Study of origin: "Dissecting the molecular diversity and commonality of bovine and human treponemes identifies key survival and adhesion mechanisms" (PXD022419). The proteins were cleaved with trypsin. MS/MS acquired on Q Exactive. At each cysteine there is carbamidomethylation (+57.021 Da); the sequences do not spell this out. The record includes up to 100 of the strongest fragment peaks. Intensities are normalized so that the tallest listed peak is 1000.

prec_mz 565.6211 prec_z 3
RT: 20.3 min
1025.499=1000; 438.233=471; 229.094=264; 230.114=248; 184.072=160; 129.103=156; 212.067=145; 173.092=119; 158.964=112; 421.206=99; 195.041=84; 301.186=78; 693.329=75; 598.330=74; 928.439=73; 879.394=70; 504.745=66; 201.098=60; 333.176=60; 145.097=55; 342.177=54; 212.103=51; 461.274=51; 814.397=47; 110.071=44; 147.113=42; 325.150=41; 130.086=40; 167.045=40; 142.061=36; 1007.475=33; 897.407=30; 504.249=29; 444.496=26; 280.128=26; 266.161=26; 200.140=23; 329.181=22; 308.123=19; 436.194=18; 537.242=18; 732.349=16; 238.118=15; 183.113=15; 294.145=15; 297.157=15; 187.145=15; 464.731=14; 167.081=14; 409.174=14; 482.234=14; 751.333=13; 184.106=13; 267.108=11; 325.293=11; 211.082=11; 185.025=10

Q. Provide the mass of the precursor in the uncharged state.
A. With 1.00728 as the proton mass, (m/z − 1.00728) × 3 = 1693.841 Da.

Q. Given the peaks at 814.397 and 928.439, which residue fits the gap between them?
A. The separation is 114.042, consistent with asparagine (N) at residue mass 114.043.

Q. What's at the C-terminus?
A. Lysine, written K.

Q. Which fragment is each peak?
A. 110.07 -> imm(H) | 129.10 -> y1-H2O | 130.09 -> y1-NH3 | 145.10 -> internal TA-CO | 147.11 -> y1 | 173.09 -> internal TA | 184.11 -> internal PN-CO | 201.10 -> a2 | 211.08 -> b2-H2O | 212.07 -> b2-NH3 | 212.10 -> internal PN | 229.09 -> b2 | 230.11 -> internal TAG | 266.16 -> internal HK | 267.11 -> internal EH | 325.15 -> b3-NH3 | 329.18 -> internal NIT | 333.18 -> y3 | 342.18 -> b3 | 461.27 -> y4 | 464.73 -> y8^2 | 482.23 -> internal SEHK | 504.25 -> y9-H2O^2 | 504.75 -> y9-NH3^2 | 598.33 -> y5 | 693.33 -> internal PNSEHK | 814.40 -> y7 | 928.44 -> y8 | 1007.48 -> y9-H2O | 1025.50 -> y9

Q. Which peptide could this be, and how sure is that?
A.
- NNITAGVPNSEHKGEK (very strong, 99%)

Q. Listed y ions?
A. y1, y3, y4, y5, y7, y8 and y9.